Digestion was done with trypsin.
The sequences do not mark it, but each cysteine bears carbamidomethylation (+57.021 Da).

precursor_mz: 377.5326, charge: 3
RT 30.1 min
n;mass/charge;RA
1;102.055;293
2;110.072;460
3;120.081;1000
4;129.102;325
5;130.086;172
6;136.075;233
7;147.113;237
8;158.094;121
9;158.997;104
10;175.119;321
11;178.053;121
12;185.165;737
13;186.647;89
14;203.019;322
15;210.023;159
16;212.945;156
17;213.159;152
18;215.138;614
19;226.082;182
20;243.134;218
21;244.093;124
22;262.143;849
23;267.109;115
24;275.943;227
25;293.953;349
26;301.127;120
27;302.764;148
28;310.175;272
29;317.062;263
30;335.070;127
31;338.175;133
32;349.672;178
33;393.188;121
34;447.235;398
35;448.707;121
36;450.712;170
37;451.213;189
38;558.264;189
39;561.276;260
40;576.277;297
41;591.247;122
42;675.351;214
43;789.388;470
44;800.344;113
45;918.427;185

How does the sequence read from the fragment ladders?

The precursor ion (m/z 377.5326, charge 3+) has a neutral mass of 1129.576 Da.

y ladder, read from the C-terminal end, beginning with water plus a proton (19.018):
y1 147.113: +128.095 = K
y2 310.175: +163.062 = Y
y3 447.235: +137.060 = H
y4 576.277: +129.042 = E
y5 675.351: +99.074 = V
y6 789.388: +114.037 = N
y7 918.427: +129.039 = E
Between the last y ion and the whole peptide (MH+): 212.16 = perhaps L/I + V (order unknown)

That gives {212.16}ENVEHYK; these steps do not settle the rest.

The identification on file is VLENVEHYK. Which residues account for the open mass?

The gap of 212.16 is VL, calculated 212.152.
Total: 1129.577 Da calculated, 1129.576 Da from the precursor.

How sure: secure, 99%
Interpreted peaks: y1 147.113; y2 310.175; y3 447.235; y4 576.277; y5 675.351; y5^2+ 338.175; y6 789.388; y7 918.427; b2 213.159; y1-H2O 129.102; y1-NH3 130.086; y4-H2O 558.264; y7-H2O^2+ 450.712; a2 185.165; imm. E 102.055; imm. H 110.072; imm. Y 136.075; y7-H2O^2+ iso1 451.213